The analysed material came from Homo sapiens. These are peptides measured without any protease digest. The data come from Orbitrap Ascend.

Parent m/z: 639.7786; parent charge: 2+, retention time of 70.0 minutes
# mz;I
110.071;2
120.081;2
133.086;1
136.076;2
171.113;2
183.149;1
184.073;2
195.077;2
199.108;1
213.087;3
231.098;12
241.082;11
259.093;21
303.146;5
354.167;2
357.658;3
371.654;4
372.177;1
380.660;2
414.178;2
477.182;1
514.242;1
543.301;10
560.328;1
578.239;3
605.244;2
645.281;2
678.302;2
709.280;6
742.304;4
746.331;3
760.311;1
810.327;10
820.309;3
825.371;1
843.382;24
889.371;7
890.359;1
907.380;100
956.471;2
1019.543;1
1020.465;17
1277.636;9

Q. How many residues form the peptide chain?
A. The peptide has 10 residues.

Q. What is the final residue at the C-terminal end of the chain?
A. The residue is phenylalanine (F).

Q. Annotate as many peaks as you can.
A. 303.146 -> y2, 578.239 -> y4, 709.280 -> y5, 810.327 -> y6, 907.380 -> y7, 1020.465 -> y8, 259.093 -> b2, 372.177 -> b3, 414.178 -> y3-NH3, 514.242 -> y4-CH4SO, 645.281 -> y5-CH4SO, 746.331 -> y6-CH4SO, 843.382 -> y7-CH4SO, 889.371 -> y7-H2O, 890.359 -> y7-NH3, 956.471 -> y8-CH4SO, 241.082 -> b2-H2O, 354.167 -> b3-H2O, 231.098 -> a2, 171.113 -> internal PT-CO, 199.108 -> internal PT, 477.182 -> internal PTMM(ox), 605.244 -> internal PTMM(ox)Q, 742.304 -> internal PTMM(ox)QH, 110.071 -> imm(H), 120.081 -> imm(F)

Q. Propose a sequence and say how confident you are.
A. EELPTMM(ox)QHF (0.95)